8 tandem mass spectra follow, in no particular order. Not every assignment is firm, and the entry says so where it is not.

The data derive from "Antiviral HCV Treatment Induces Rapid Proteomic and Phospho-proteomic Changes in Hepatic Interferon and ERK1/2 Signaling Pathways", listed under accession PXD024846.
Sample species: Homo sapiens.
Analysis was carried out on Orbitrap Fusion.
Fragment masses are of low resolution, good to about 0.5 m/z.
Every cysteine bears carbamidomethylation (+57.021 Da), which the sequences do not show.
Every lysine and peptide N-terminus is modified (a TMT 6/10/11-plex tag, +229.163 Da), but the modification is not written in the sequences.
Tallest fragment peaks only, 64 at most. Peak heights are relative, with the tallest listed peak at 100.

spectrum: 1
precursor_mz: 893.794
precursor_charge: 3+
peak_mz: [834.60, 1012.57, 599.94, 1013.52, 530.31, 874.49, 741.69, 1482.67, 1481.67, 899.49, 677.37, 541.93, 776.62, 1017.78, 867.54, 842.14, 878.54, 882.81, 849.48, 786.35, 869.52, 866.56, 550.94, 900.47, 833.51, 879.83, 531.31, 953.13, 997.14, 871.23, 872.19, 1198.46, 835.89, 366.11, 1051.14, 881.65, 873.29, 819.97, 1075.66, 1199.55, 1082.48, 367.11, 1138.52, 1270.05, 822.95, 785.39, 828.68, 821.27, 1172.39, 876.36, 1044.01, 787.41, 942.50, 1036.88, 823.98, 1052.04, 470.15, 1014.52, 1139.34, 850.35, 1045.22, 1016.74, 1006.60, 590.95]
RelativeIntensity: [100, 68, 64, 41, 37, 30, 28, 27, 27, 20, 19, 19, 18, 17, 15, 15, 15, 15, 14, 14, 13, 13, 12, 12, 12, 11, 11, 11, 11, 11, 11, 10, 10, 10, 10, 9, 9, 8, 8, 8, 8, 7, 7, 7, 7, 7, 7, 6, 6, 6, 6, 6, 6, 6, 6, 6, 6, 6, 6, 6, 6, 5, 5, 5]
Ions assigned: none made
Putative IDs: unassigned

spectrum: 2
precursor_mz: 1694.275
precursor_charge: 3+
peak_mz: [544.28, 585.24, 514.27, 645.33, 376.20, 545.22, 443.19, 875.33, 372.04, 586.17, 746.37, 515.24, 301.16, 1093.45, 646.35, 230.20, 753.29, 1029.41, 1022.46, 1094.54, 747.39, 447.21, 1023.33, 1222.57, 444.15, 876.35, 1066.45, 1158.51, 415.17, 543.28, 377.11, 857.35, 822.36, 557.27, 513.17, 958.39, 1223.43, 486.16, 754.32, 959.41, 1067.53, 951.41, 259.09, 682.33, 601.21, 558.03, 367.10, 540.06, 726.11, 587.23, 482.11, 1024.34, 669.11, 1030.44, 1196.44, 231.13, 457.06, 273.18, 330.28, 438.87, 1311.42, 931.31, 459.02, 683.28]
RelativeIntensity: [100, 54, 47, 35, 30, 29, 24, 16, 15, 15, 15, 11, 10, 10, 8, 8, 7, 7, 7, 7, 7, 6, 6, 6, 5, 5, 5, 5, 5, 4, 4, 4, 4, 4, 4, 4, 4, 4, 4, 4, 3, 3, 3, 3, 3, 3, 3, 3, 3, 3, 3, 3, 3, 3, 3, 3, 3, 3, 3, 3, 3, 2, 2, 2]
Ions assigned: none made
Putative IDs: not identified

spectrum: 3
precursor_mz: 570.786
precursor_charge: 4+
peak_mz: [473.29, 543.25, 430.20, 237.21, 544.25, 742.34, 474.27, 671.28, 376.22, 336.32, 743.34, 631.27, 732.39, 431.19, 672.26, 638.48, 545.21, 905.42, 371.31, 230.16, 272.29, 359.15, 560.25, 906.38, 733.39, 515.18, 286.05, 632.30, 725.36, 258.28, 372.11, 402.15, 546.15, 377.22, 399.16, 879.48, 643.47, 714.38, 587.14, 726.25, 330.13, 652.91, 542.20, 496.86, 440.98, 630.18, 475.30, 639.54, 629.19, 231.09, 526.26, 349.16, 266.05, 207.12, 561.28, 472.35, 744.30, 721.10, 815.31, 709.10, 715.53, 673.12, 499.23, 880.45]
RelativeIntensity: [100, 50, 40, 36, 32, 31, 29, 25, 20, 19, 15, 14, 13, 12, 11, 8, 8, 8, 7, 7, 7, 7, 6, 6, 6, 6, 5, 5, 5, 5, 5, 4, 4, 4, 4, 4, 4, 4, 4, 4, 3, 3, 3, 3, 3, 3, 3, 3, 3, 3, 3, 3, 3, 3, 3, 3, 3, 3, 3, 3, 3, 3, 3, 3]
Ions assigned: 376.22 (y1+ +K) | 473.29 (y2+ +P) | 237.21 (y2++) | 544.25 (y3+ +A) | 631.27 (y4+ +S) | 732.39 (y5+ +T) | 879.48 (y6+ +M[Oxidation]) | 430.20 (b2+ +EA) | 543.25 (b3+ +I) | 671.28 (b4+ +Q) | 336.32 (b4++) | 742.34 (b5+ +A) | 905.42 (b6+ +Y) | 725.36 (b5-NH3+) | 402.15 (a2+) | 377.22 (y1+ 13C) | 431.19 (b2+ 13C) | 474.27 (y2+ 13C) | 545.21 (y3+ 13C) | 632.30 (y4+ 13C) | 672.26 (b4+ 13C) | 733.39 (y5+ 13C) | 743.34 (b5+ 13C) | 880.45 (y6+ 13C)
Putative IDs: {"EAIQAYSES[Phospho]LM[Oxidation]TSAPK": "favoured", "EAIQAYS[Phospho]ESLM[Oxidation]TSAPK": "outside chance"}

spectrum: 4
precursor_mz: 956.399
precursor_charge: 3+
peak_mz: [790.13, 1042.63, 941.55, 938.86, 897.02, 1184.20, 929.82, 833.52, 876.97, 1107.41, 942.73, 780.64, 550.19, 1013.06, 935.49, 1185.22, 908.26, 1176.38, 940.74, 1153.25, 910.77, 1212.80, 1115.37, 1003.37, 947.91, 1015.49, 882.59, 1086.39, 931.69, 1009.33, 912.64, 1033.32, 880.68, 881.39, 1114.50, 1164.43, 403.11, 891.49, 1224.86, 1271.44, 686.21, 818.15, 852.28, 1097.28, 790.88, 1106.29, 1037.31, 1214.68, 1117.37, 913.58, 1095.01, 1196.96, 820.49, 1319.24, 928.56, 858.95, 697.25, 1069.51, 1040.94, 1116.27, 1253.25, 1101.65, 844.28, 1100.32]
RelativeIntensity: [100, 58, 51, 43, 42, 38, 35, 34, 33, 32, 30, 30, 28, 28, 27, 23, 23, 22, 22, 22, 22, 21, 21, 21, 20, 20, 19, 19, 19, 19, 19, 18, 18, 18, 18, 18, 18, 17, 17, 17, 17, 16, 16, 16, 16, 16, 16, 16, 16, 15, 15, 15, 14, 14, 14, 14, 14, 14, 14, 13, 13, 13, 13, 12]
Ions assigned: none made
Putative IDs: unknown

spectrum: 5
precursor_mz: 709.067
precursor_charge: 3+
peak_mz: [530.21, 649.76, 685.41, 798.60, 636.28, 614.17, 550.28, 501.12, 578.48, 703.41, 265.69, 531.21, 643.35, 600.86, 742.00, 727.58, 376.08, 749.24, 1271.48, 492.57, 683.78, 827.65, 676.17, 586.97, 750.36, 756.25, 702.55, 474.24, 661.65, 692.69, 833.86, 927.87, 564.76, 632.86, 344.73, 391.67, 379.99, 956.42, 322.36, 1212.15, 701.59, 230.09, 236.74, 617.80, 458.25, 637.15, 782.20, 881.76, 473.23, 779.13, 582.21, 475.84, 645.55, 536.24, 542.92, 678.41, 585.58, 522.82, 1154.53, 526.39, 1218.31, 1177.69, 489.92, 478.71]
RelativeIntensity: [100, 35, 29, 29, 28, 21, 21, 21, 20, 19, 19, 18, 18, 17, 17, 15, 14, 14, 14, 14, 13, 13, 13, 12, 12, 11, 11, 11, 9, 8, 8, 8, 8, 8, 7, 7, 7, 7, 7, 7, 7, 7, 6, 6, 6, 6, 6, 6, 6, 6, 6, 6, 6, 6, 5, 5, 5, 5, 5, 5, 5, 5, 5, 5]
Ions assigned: 376.08 (y1+ +K) | 530.21 (y3+ +PG) | 265.69 (y3++) | 643.35 (y4+ +L) | 756.25 (y5+ +I) | 344.73 (b2++ +KT) | 492.57 (b4++ +S[Phospho]E) | 550.28 (b5++ +D) | 614.17 (b6++ +Q) | 649.76 (b7++ +A) | 685.41 (b8++ +A) | 742.00 (b9++ +I) | 798.60 (b10++ +L) | 501.12 (b5-H3PO4++) | 600.86 (b7-H3PO4++) | 1271.48 (b8-H3PO4+) | 692.69 (b9-H3PO4++) | 749.24 (b10-H3PO4++) | 956.42 (a4+) | 636.28 (b8-H3PO4++ or y10++) | 531.21 (y3+ 13C)
Putative IDs: {"KTS[Phospho]EDQAAILPGK": "probable", "KT[Phospho]SEDQAAILPGK": "outside chance"}

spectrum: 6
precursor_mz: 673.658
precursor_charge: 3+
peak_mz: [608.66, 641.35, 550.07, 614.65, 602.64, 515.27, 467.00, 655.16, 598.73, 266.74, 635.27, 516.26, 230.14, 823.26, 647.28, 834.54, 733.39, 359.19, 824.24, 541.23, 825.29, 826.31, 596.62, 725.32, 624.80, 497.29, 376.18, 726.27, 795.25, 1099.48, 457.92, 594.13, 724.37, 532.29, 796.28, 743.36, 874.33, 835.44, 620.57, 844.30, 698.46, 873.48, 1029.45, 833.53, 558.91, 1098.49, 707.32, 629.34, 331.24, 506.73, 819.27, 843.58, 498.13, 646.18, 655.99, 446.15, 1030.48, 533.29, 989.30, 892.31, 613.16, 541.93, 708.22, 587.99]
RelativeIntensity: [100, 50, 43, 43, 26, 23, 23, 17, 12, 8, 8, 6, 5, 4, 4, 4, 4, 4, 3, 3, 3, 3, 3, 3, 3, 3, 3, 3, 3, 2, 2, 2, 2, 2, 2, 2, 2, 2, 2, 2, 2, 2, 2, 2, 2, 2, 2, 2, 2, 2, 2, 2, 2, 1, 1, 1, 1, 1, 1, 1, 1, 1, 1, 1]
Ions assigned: 376.18 (y1+ +K) | 532.29 (y2+ +R) | 266.74 (y2++) | 647.28 (y3+ +D) | 467.00 (y6++ +PTS) | 1099.48 (y7+ +S[Phospho]) | 550.07 (y7++) | 598.73 (y8++ +P) | 823.26 (b5+) | 541.23 (y7-H2O++) | 725.32 (b5-H3PO4+) | 594.13 (b9-H3PO4++) | 795.25 (a5+) | 515.27 (b3-H3PO4+ or y2-NH3+) | 655.16 (y9++ or y10-H3PO4++) | 641.35 (precursor-H3PO4+++)
Putative IDs: {"ESS[Phospho]PIPS[Phospho]PTSDRK": "favoured", "ES[Phospho]SPIPS[Phospho]PTSDRK": "outside chance"}

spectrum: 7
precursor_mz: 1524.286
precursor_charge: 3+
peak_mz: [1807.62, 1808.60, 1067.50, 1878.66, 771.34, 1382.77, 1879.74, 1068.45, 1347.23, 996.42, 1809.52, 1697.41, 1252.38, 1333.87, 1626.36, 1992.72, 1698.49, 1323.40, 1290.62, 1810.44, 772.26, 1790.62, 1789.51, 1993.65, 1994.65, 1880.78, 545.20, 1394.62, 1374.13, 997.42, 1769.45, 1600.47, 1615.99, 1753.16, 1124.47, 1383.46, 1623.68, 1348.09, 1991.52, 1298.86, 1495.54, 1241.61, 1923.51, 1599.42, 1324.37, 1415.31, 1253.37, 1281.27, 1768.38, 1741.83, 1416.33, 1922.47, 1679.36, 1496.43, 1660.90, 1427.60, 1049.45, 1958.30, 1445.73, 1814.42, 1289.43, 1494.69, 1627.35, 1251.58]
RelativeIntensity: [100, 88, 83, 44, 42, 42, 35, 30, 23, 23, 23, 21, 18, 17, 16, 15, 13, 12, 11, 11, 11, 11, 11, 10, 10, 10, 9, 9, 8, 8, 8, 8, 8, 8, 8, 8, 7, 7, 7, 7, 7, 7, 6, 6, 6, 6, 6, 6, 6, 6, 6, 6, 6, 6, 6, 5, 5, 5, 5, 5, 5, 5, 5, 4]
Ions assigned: none made
Putative IDs: none found

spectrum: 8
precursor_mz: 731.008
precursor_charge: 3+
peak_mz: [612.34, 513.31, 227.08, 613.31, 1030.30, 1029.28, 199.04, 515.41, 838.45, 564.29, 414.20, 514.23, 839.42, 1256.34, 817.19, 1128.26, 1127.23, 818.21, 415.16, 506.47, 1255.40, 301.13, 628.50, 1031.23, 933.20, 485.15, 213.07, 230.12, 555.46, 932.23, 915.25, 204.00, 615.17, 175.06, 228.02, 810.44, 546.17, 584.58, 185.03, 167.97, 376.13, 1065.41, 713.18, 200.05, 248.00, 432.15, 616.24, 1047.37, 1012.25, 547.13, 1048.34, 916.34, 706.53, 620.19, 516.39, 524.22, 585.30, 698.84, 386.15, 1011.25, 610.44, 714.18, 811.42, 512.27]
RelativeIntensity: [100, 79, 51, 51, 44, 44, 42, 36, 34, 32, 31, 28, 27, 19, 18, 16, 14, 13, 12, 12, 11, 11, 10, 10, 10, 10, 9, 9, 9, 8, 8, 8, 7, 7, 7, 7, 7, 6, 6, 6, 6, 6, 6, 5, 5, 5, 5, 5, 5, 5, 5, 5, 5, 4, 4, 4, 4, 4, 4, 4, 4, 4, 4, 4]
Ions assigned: 175.06 (y1+ +R) | 432.15 (y3+ +QE) | 546.17 (y4+ +N) | 713.18 (y5+ +S[Phospho]) | 915.25 (y7+ +SD) | 1030.30 (y8+ +D) | 1127.23 (y9+ +P) | 564.29 (y9++) | 1256.34 (y10+ +E) | 301.13 (b1+ +A) | 414.20 (b2+ +L) | 513.31 (b3+ +V) | 612.34 (b4+ +V) | 838.45 (b6+ +PE) | 615.17 (y5-H3PO4+) | 817.19 (y7-H3PO4+) | 932.23 (y8-H3PO4+) | 1012.25 (y8-H2O+) | 1255.40 (y11-H3PO4+) | 386.15 (a2+) | 810.44 (a6+) | 515.41 (y8++ or y9-H3PO4++) | 628.50 (y10++ or y11-H3PO4++) | 514.23 (b3+ 13C) | 613.31 (b4+ 13C) | 916.34 (y7+ 13C) | 1031.23 (y8+ 13C)
Putative IDs: {"ALVVPEPEPDSDS[Phospho]NQER": "probable", "ALVVPEPEPDS[Phospho]DSNQER": "outside chance"}